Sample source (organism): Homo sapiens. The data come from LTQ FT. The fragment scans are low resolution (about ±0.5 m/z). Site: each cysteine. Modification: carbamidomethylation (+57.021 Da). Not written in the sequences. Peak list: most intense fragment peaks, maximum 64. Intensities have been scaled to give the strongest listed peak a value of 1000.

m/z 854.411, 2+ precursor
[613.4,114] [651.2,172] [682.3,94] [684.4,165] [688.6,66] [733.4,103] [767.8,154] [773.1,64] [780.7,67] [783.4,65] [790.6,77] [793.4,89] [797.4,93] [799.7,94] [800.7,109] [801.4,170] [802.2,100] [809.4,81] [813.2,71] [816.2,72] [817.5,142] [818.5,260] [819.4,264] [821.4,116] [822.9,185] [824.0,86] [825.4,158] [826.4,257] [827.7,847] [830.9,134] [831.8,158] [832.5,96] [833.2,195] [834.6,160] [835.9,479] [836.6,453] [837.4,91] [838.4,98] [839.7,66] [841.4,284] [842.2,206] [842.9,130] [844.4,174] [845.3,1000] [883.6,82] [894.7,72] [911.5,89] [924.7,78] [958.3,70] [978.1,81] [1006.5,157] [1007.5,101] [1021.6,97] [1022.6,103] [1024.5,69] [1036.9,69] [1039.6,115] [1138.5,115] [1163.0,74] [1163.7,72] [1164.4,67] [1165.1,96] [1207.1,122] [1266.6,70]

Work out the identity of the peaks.
* 613.4 = y5
* 684.4 = y6
* 733.4 = y13++
* 783.4 = y7
* 797.4 = b7
* 845.3 = parent-H2O++
* 911.5 = y8
* 1006.5 = b9-H2O
* 1024.5 = b9
* 1039.6 = y9
* 1138.5 = y10
* 1266.6 = y11

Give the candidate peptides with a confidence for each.
ELAQQVQQVADDYGK(ox) (confidence 99%)

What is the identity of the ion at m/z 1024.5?
The peak at m/z 1024.5 comes from b9, that is, the first 9 residues (ELAQQVQQV), charge 1+.

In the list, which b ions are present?
b7 and b9.

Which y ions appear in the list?
y5, y6, y7, y8, y9, y10, y11 and y13.

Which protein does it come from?
Probable ATP-dependent RNA helicase DDX17 (DDX17, Q92841), residues 255 to 269.